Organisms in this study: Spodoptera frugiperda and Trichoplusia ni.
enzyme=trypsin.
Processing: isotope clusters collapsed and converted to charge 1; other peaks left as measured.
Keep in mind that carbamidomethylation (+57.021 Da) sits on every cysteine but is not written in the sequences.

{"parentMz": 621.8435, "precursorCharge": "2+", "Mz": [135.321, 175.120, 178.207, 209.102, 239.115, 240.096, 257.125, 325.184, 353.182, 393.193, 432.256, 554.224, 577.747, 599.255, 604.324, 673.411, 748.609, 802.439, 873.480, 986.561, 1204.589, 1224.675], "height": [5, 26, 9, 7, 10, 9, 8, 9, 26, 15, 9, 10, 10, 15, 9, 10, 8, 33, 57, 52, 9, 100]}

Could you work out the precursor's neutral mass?
Evaluating 2 × (m/z − 1.00728) gives 1241.672 Da.

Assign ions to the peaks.
y1+ at 175.12 | y4+ at 432.26 | y6+ at 673.41 | y7+ at 802.44 | y8+ at 873.48 | y9+ at 986.56 | b2+ at 257.13 | b2-H2O+ at 239.12 | b2-NH3+ at 240.10 | b3-NH3+ at 353.18

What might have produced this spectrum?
{"QQLAEQLAVSR": "99%"}

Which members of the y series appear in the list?
y1, y4, y6, y7, y8 and y9.

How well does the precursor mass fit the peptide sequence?
The calculated m/z comes out at 621.8437, for an error of -0.3 ppm.

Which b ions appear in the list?
b2.